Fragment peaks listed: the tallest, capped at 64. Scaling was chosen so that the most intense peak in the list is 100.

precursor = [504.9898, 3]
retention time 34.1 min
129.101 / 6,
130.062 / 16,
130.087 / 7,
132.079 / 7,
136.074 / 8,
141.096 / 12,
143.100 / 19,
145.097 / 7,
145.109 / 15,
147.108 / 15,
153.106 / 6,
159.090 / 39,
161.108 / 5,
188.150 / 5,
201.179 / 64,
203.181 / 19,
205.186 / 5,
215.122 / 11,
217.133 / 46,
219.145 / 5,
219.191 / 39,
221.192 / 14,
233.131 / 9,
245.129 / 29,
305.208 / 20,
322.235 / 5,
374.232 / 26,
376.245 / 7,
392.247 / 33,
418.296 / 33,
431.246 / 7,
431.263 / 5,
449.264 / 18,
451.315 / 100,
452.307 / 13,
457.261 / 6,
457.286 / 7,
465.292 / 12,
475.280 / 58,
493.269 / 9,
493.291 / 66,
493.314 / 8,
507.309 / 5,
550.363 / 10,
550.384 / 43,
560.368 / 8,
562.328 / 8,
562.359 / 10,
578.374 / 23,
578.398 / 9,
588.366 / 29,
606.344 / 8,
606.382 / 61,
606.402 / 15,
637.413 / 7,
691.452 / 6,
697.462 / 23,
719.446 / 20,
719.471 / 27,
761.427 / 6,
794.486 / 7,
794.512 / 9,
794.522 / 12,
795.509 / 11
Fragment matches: {"y1": 451.315, "b2": 493.291, "b3": 606.382, "b2-H2O": 475.280, "int(PF-CO)": 217.133, "y2": 550.384, "b1": 392.247, "b3-H2O": 588.366, "int(PF)": 245.129, "b4": 719.471, "a3": 578.374, "y3": 697.462, "a2": 465.292, "y4": 794.512, "int(LPFV)": 457.286}
Best hit: (+304.21)-STLLPFVK(+304.21) [almost certain]
Mods: an iTRAQ 8-plex tag on the N-terminus and an iTRAQ 8-plex tag on K8
Formula: C58[13C]14H121N15[15N]2O17
Calculated mass: 1511.9537 Da
Mass error: -4.0 ppm
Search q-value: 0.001
Neutral mass: 1511.948 Da
Stretches of unproven order: none

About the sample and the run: Species of origin: Arachis hypogaea. Experimental condition: run type: fraction series; material: shell; extract: high-pH reversed-phase peptide fraction; itraq channels: mixed treatment conditions. The proteins underwent trypsin digestion. MS used: TripleTOF 5600.